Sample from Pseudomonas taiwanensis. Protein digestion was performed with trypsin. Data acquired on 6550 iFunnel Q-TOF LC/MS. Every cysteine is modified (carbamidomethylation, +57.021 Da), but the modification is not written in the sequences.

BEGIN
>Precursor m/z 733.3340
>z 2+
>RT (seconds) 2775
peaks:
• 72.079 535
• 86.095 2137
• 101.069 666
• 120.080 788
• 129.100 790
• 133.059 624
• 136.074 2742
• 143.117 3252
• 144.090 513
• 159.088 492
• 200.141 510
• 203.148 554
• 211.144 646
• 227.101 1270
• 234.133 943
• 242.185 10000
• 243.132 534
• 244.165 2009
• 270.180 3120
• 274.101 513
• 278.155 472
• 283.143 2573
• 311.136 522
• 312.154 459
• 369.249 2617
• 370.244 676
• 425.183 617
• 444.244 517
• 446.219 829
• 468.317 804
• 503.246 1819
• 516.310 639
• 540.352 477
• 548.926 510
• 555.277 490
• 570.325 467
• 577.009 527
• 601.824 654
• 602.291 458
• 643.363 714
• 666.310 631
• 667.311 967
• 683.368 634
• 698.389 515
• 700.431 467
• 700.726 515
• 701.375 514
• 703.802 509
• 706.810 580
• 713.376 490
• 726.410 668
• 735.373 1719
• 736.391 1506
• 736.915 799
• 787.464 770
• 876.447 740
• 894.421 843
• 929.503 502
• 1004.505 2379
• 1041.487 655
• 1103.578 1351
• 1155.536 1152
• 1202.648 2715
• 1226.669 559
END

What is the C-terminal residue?
Lysine, symbol K.

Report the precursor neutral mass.
The value is 1464.653 Da, the product of (m/z − 1.00728) and 2.

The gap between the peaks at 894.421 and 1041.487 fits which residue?
The difference is 147.066, which corresponds to phenylalanine (F), residue mass 147.068.

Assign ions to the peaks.
446.219 -> y4, 503.246 -> y5, 666.310 -> y6, 894.421 -> y8, 1041.487 -> y9, 1155.536 -> y10, 311.136 -> b2, 425.183 -> b3, 283.143 -> a2, 86.095 -> imm L/I, 120.080 -> imm F, 136.074 -> imm Y

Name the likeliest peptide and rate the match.
YFNFDIYGPDSK
Estimated confidence: confident, 99%
Runners-up: -

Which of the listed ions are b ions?
b2 and b3.